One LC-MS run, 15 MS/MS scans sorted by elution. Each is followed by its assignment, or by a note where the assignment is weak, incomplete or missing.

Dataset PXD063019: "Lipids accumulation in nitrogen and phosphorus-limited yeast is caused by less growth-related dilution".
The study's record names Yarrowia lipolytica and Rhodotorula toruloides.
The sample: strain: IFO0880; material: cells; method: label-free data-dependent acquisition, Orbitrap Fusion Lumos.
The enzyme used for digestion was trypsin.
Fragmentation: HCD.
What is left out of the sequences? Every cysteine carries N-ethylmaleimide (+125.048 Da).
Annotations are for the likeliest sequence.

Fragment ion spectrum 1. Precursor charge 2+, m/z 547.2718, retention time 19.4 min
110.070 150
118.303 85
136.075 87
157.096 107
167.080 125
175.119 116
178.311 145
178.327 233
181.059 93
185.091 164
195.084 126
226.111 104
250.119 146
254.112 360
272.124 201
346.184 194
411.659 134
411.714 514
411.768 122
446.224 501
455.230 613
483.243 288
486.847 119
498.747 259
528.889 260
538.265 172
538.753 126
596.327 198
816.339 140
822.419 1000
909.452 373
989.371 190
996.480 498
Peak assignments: y1+ at 175.119; y3+ at 346.184; y4+ at 483.243; y5+ at 596.327; y7+ at 822.419; y7++ at 411.714; y8+ at 909.452; y8++ at 455.230; y9+ at 996.480; y9++ at 498.747; b2+ at 185.091; b3+ at 272.124; y8-H2O++ at 446.224; b2-H2O+ at 167.080; b3-H2O+ at 254.112; a2+ at 157.096; p-H2O++ at 538.265; p-NH3++ at 538.753; imm. H at 110.070
Leading candidate: PSSPEIHGNR
Conf.: 99%
Other possibilities: none close
PTMs: none | Elemental formula: C45H72N16O16 | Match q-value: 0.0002 | Specificity: one end was not made by the enzyme

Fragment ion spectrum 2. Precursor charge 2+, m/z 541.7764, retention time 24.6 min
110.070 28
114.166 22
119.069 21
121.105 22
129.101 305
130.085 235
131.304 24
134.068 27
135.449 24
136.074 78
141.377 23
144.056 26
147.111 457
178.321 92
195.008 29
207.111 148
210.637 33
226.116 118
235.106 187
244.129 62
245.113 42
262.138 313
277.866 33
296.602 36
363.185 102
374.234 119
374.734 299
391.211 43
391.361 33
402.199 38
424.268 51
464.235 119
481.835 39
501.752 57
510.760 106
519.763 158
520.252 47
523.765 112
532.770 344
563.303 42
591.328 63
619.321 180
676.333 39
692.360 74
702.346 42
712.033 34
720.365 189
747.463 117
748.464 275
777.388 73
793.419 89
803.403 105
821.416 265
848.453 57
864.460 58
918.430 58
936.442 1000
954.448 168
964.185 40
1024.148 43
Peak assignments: y1+ at 147.111; y2+ at 262.138; y3+ at 363.185; y4+ at 464.235; y5+ at 563.303; y7+ at 848.453; b2+ at 235.106; b3+ at 391.211; b4+ at 520.252; b5+ at 619.321; b6+ at 720.365; b7+ at 821.416; b8+ at 936.442; y1-H2O+ at 129.101; y1-NH3+ at 130.085; y2-H2O+ at 244.129; y2-NH3+ at 245.113; b6-H2O+ at 702.346; b7-H2O+ at 803.403; b7-H2O++ at 402.199; b8-H2O+ at 918.430; a2+ at 207.111; a5+ at 591.328; a7+ at 793.419; p-H2O++ at 532.770; imm. Y at 136.074
Leading candidate: AYREVTTDK
Conf.: 99%
Other possibilities: none close
PTMs: none | Elemental formula: C46H75N13O17 | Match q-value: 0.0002 | Specificity: one end was not made by the enzyme

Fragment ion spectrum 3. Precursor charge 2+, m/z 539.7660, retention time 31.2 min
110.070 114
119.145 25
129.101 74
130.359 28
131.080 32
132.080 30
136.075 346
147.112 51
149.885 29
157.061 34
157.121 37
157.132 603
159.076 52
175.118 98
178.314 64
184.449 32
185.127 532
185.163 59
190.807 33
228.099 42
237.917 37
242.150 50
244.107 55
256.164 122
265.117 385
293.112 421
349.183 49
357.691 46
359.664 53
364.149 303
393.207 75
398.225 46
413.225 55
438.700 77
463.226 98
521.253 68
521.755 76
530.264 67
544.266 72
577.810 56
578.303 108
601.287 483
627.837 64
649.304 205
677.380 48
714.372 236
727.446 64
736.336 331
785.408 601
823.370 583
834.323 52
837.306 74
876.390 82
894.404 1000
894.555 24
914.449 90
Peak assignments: y1+ at 175.118; y3+ at 349.183; y4+ at 463.226; y5+ at 649.304; y6+ at 736.336; y7+ at 823.370; y8+ at 894.404; b2+ at 185.127; b3+ at 256.164; y6-H2O++ at 359.664; y8-H2O+ at 876.390; y8-H2O++ at 438.700; a2+ at 157.132; int AS-CO at 131.080; int AS at 159.076
Leading candidate: ALASSWNSSR
Conf.: 99%
Other possibilities: none close
PTMs: none | Elemental formula: C45H71N15O16 | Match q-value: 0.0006 | Specificity: one end was not made by the enzyme

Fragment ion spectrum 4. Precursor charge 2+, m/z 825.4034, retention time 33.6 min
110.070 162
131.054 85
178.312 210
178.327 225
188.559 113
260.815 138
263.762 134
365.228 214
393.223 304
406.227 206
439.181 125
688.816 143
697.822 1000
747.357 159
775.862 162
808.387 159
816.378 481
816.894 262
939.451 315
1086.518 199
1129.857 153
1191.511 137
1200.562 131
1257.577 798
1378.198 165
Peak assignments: y4+ at 406.227; y9+ at 939.451; y10+ at 1086.518; y11+ at 1200.562; y12+ at 1257.577; y13++ at 697.822; y14++ at 747.357; y15++ at 775.862; b4+ at 393.223; y13-H2O++ at 688.816; a4+ at 365.228; p-NH3++ at 816.894; imm. H at 110.070
Leading candidate: VGVHGNFGQANYSTAK
Conf.: 99%
Other possibilities: none close
PTMs: none | Elemental formula: C72H108N22O23 | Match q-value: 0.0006 | Specificity: one end was not made by the enzyme

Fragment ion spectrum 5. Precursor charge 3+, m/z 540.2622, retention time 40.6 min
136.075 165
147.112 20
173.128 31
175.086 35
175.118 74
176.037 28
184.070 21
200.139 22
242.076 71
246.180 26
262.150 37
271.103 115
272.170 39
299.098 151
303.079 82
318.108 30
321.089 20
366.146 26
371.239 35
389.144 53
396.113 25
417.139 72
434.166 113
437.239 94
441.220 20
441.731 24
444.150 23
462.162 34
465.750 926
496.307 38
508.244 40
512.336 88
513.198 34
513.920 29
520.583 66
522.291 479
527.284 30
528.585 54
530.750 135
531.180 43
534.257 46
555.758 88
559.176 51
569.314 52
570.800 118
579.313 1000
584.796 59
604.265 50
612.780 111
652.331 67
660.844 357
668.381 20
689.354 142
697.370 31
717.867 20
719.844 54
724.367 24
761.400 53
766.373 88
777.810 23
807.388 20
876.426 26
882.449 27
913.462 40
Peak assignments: y1+ at 175.118; y3+ at 371.239; y8++ at 437.239; y9++ at 465.750; y10++ at 522.291; y11++ at 579.313; y12++ at 660.844; y13++ at 689.354; y14++ at 717.867; y15++ at 766.373; b3+ at 242.076; b4+ at 299.098; b5+ at 462.162; y6-NH3+ at 668.381; y9-NH3+ at 913.462; y11-NH3++ at 570.800; y12-NH3++ at 652.331; b5-H2O+ at 444.150; b6-NH3+ at 559.176; a4+ at 271.103; a5+ at 434.166; p-H2O+++ at 534.257; imm. Y at 136.075
Leading candidate: SD[-18.0106]GGYNLGGMTGRPVR
Conf.: 80%
Other possibilities: S[-18.0106]DGGYNLGGMTGRPVR, probability 5%
The doubt is over which residue is modified.

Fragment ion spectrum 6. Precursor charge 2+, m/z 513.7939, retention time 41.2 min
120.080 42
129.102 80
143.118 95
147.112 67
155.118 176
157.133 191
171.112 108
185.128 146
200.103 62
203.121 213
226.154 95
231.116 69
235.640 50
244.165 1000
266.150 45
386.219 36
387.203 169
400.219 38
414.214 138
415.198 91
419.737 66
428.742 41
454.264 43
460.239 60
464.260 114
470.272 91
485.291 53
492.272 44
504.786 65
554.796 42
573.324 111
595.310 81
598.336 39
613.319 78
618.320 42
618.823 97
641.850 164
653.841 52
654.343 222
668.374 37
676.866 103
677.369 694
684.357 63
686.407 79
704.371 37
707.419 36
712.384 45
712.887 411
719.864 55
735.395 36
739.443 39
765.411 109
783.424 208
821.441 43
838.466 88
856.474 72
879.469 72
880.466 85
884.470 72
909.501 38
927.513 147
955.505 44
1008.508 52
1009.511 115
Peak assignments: y1+ at 147.112; y2+ at 244.165; y4+ at 460.239; y5+ at 573.324; y6+ at 686.407; y8+ at 856.474; y8++ at 428.742; y9+ at 927.513; y9++ at 464.260; b2+ at 171.112; b5+ at 454.264; b8+ at 783.424; y1-H2O+ at 129.102; y2-H2O+ at 226.154; y8-H2O+ at 838.466; y8-H2O++ at 419.737; y9-H2O+ at 909.501; b8-H2O+ at 765.411; a2+ at 143.118; p-H2O++ at 504.786
Leading candidate: VAST[-18.0106]LLTDPK
Conf.: 55%
Other possibilities: VAS[-18.0106]TLLTDPK, probability 35%
The doubt is over which residue is modified.

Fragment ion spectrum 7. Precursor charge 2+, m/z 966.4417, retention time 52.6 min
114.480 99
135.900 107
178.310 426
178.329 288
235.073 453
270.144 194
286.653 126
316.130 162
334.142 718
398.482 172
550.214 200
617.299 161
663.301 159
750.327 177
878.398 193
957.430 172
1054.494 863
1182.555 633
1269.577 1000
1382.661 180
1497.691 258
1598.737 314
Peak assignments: y9+ at 957.430; y10+ at 1054.494; y12+ at 1182.555; y13+ at 1269.577; y14+ at 1382.661; y15+ at 1497.691; y16+ at 1598.737; b2+ at 235.073; b3+ at 334.142; b5+ at 550.214; b6+ at 663.301; b7+ at 750.327; b9+ at 878.398; b3-CH4SO+ at 270.144; b3-H2O+ at 316.130
Leading candidate: M[+15.9949]SVTDLSGAPHGPVDQYAA
Conf.: 90%
Other possibilities: none close
PTMs: oxidation on M1 | Elemental formula: C82H126N22O30S | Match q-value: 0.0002 | Specificity: one end was not made by the enzyme

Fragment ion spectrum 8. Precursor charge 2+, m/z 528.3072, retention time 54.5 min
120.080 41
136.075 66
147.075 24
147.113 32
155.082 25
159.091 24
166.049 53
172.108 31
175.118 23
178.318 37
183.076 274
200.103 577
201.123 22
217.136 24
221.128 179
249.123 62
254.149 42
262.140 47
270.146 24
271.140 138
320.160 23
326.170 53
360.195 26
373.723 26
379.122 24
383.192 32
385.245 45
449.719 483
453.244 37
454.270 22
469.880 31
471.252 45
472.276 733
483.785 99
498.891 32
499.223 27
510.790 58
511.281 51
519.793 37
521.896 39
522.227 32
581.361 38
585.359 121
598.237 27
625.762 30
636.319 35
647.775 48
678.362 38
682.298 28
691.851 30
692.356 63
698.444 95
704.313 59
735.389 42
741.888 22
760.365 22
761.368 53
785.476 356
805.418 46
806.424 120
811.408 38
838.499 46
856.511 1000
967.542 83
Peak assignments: y1+ at 147.113; y2+ at 262.140; y4+ at 472.276; y5+ at 585.359; y6+ at 698.444; y7+ at 785.476; y8+ at 856.511; b2+ at 200.103; b3+ at 271.140; b5+ at 471.252; y4-H2O+ at 454.270; y8-H2O+ at 838.499; y9-NH3+ at 967.542; y9-H2O++ at 483.785; b2-NH3+ at 183.076; b5-H2O+ at 453.244; a2+ at 172.108; p-NH3++ at 519.793; int SL at 201.123; int PLD at 326.170; int ASLI at 385.245
Leading candidate: AQASLIPLDK
Conf.: 35%
Other possibilities: AQASLLPLDK, probability 30%; AQASLIPIDK, probability 30%
I/L variants: identical fragment masses.

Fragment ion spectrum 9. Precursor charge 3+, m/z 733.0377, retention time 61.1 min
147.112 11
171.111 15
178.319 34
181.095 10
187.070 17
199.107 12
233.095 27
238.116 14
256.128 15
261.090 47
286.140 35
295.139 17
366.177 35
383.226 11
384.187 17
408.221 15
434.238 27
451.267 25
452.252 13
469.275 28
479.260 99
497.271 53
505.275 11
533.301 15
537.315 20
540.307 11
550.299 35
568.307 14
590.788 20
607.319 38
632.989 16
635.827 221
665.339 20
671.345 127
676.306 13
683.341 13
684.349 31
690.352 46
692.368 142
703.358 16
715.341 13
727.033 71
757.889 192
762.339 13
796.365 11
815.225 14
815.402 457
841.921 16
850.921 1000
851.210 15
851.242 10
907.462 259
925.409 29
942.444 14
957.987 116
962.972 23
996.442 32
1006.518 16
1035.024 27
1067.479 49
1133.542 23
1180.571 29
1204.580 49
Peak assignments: y5+ at 537.315; y8++ at 434.238; y12++ at 607.319; y13++ at 635.827; y14++ at 692.368; y15++ at 757.889; y16++ at 815.402; y17++ at 850.921; y18++ at 907.462; y19++ at 957.987; y20++ at 1006.518; y20+++ at 671.345; y21++ at 1035.024; y21+++ at 690.352; b5+ at 384.187; b6+ at 497.271; b7+ at 568.307; b8+ at 683.341; y17-H2O++ at 841.921; b5-H2O+ at 366.177; b6-H2O+ at 479.260; b7-H2O+ at 550.299; b9-H2O+ at 796.365; a6+ at 469.275; p-H2O+++ at 727.033; int LG at 171.111; int PT-H2O at 181.095; int AD at 187.070; int PT at 199.107; int GPT-H2O at 238.116; int GPT at 256.128; int PTLA at 383.226
Leading candidate: AGGPTLADMLGGSTTSSRPPRPA
Conf.: 99%
Other possibilities: none close
PTMs: none | Elemental formula: C91H153N29O32S | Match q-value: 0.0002 | Specificity: one end was not made by the enzyme

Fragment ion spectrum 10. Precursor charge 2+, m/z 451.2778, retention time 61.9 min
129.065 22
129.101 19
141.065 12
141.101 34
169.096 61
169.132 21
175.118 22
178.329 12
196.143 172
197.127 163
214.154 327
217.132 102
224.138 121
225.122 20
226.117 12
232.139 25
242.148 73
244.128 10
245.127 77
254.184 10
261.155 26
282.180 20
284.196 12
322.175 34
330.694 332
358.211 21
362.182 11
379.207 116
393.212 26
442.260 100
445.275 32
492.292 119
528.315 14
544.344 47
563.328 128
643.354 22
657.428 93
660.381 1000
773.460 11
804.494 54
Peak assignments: y2+ at 261.155; y4+ at 445.275; y5+ at 544.344; y6+ at 657.428; y7+ at 804.494; b2+ at 245.127; b3+ at 358.211; b5+ at 528.315; y1-H2O+ at 129.101; y2-NH3+ at 244.128; a2+ at 217.132
Leading candidate: PFIVALNK
Conf.: 90%
Other possibilities: none close
PTMs: none | Elemental formula: C44H72N10O10 | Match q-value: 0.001 | Specificity: one end was not made by the enzyme

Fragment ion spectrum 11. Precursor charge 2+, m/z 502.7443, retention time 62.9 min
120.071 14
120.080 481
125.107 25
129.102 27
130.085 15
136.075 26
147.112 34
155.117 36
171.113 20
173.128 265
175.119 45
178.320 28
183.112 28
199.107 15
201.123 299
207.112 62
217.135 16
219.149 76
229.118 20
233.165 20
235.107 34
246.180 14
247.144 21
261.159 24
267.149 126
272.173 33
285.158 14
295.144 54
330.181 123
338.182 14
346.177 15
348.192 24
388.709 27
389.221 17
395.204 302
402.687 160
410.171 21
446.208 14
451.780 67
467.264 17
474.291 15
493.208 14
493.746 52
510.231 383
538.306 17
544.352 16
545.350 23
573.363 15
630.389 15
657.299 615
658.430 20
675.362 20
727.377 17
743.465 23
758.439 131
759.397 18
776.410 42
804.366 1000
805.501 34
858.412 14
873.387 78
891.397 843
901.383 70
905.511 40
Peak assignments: y1+ at 175.119; y2+ at 338.182; y3+ at 395.204; y4+ at 510.231; y5+ at 657.299; y6+ at 804.366; y6++ at 402.687; y7+ at 891.397; y7++ at 446.208; b2+ at 201.123; b3+ at 348.192; y4-NH3+ at 493.208; y7-H2O+ at 873.387; b2-H2O+ at 183.112; b3-H2O+ at 330.181; a2+ at 173.128; int SF-CO at 207.112; int SF at 235.107; int FF-CO at 267.149; int FF at 295.144; int FFD at 410.171; imm. F at 120.080; imm. Y at 136.075
Leading candidate: LSFFDGYR
Conf.: 99%
Other possibilities: none close
PTMs: none | Elemental formula: C48H65N11O13 | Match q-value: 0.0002 | Specificity: one end was not made by the enzyme

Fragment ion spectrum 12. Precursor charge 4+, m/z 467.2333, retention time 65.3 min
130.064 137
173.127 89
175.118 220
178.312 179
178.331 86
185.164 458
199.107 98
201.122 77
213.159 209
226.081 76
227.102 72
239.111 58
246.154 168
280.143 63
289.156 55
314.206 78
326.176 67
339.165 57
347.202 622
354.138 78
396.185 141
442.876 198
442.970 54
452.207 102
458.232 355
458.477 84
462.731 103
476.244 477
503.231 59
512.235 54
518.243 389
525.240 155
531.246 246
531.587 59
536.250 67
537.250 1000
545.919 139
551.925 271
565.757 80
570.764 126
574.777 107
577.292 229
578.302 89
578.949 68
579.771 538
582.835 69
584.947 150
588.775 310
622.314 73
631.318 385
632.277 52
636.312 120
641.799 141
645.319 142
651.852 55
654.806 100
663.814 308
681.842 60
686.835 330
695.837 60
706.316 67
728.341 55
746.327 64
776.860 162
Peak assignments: y1+ at 175.118; y2+ at 246.154; y3+ at 347.202; y4+ at 476.244; y5+ at 577.292; y10++ at 565.757; y12++ at 663.814; y13++ at 728.341; y14++ at 776.860; b2+ at 213.159; b3+ at 314.206; y4-H2O+ at 458.232; y5-H2O++ at 280.143; y12-H2O++ at 654.806; a2+ at 185.164; p-H2O++++ at 462.731
Leading candidate: IVTPEPVEVSSLTETAR with a calcium ion in place of two protons (+37.947 Da) (unlocalised)
Conf.: 90%
Other possibilities: none close

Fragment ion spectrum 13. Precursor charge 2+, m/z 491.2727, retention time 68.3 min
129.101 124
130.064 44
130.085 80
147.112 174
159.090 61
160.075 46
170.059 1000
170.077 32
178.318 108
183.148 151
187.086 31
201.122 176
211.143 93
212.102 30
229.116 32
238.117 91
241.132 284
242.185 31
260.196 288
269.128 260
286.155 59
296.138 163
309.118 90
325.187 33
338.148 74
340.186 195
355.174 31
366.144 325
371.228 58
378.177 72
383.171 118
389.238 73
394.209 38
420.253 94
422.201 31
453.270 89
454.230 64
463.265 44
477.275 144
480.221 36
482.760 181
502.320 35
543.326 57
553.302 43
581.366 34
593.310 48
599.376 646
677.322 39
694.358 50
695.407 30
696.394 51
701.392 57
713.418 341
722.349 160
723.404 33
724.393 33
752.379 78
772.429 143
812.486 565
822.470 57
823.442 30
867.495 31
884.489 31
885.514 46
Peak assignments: no assignments
Leading candidate: no peptide assigned

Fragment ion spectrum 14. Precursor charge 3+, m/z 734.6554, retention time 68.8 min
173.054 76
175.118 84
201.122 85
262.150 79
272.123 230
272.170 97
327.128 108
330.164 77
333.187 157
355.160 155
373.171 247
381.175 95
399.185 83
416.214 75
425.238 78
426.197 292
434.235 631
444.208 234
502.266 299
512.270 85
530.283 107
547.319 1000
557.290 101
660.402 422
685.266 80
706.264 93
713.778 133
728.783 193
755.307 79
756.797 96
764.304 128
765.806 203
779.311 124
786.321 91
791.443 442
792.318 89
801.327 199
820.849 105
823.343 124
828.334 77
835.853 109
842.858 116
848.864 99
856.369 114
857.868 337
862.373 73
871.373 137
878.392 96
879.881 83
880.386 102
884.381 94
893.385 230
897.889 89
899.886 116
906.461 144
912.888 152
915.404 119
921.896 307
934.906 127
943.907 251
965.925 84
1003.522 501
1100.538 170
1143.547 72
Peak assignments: y1+ at 175.118; y2+ at 262.150; y3+ at 333.187; y4+ at 434.235; y5+ at 547.319; y6+ at 660.402; y7+ at 791.443; y8+ at 906.461; y9+ at 1003.522; y9++ at 502.266; y15++ at 823.343; y16++ at 879.881; y17++ at 915.404; y18++ at 965.925; b2+ at 173.054; b3+ at 272.123; b4+ at 373.171; b5+ at 444.208; b6+ at 557.290; y10-NH3+ at 1100.538; y12-NH3++ at 685.266; y13-NH3++ at 728.783; y14-NH3++ at 779.311; y16-NH3++ at 871.373; b4-H2O+ at 355.160; b5-H2O+ at 426.197; a5+ at 416.214; int VT at 201.122; int NPD at 327.128; y16++ isotope at 880.386
Leading candidate: GDVTAIATSSENPDMILTASR, carrying an iron(III) ion in place of three protons (+52.911 Da) at an undetermined site
Conf.: 90%
Other possibilities: none close

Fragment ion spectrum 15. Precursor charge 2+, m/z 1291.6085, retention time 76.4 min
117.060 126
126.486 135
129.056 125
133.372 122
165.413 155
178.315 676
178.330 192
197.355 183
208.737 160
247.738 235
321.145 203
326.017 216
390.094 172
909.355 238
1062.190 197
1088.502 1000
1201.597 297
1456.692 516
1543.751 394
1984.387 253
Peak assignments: y10+ at 1088.502; y11+ at 1201.597; y14+ at 1456.692; y15+ at 1543.751
Leading candidate: LSNNYYNGISPASLPSSISTSHSW
Conf.: 60%
Other possibilities: none close